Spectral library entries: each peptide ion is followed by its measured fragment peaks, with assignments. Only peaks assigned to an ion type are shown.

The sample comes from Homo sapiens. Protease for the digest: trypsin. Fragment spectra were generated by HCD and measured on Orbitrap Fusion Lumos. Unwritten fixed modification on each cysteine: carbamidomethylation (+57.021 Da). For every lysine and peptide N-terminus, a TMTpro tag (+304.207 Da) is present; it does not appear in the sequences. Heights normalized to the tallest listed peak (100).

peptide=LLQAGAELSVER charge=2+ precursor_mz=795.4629
175.119 (69.1) "y1", 287.135 (10.6) "y2-NH3", 304.162 (4.7) "y2", 305.215 (18.9) "cleaved tag", 386.204 (4.2) "y3-NH3"
390.304 (28.7) "a1", 403.230 (4.6) "y3", 418.299 (81.7) "b1", 490.262 (7.4) "y4", 531.383 (35.4) "b2"
603.346 (41.0) "y5", 631.447 (4.5) "a3", 659.441 (30.7) "b3", 730.478 (19.5) "b4", 732.389 (6.7) "y6"
786.458 (13.7) "precursor-H2O++", 787.499 (11.2) "b5", 803.427 (5.5) "y7", 858.537 (21.0) "b6", 860.446 (27.0) "y8"
931.484 (42.7) "y9", 987.579 (27.7) "b7", 1041.530 (4.5) "y10-H2O", 1042.517 (11.7) "y10-NH3", 1059.542 (43.0) "y10"
1100.664 (10.4) "b8", 1169.684 (8.3) "b9-H2O", 1172.625 (100.0) "y11", 1187.694 (10.4) "b9", 1268.753 (5.6) "b10-H2O"
Probability: 99%

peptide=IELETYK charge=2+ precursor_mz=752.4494
243.134 (2.8) "internal EL", 305.215 (46.3) "cleaved tag", 390.304 (40.3) "a1", 418.299 (97.5) "b1", 451.320 (83.9) "y1"
519.347 (10.0) "a2", 547.342 (83.7) "b2", 614.384 (57.6) "y2", 632.430 (8.4) "a3", 660.426 (54.2) "b3"
715.431 (83.8) "y3", 743.444 (15.8) "precursor-H2O++", 761.473 (10.9) "a4", 789.468 (100.0) "b4", 826.463 (9.3) "y4-H2O"
844.473 (51.6) "y4", 862.519 (5.4) "a5", 872.506 (14.7) "b5-H2O", 890.515 (59.3) "b5", 939.549 (2.4) "y5-H2O"
957.557 (60.9) "y5", 1025.583 (14.6) "a6", 1035.568 (26.0) "b6-H2O", 1053.578 (28.1) "b6", 1068.589 (16.9) "y6-H2O"
1086.600 (78.7) "y6"
Probability: 99%

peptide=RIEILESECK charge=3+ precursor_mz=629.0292
231.161 (8.7) "b1++", 305.214 (27.8) "cleaved tag", 306.178 (22.0) "y2++", 352.224 (53.9) "b3++", 408.766 (23.2) "b4++"
451.319 (91.2) "y1", 465.308 (29.6) "b5++", 529.830 (100.0) "b6++", 557.373 (12.0) "b2-NH3", 564.341 (8.9) "b7-H2O++"
573.346 (38.7) "b7++", 611.351 (78.8) "y2", 623.024 (43.6) "precursor-H2O+++", 637.867 (48.5) "b8++", 686.415 (38.6) "b3-NH3"
703.442 (29.0) "b3", 703.885 (25.3) "y9-H2O++", 717.882 (19.6) "b9++", 722.384 (12.9) "y3-H2O", 740.393 (24.1) "y3"
799.499 (51.3) "b4-NH3", 816.526 (23.1) "b4", 827.426 (59.6) "y4", 901.613 (10.0) "a5", 912.582 (13.3) "b5-NH3"
929.610 (21.4) "b5", 956.467 (31.0) "y5", 1030.659 (8.7) "a6", 1058.652 (51.2) "b6", 1069.549 (15.3) "y6"
1145.686 (18.0) "b7", 1182.636 (10.4) "y7", 1246.731 (17.2) "a8", 1274.727 (45.9) "b8", 1406.759 (9.1) "y9-H2O"
1434.757 (18.4) "b9"
Probability: 99%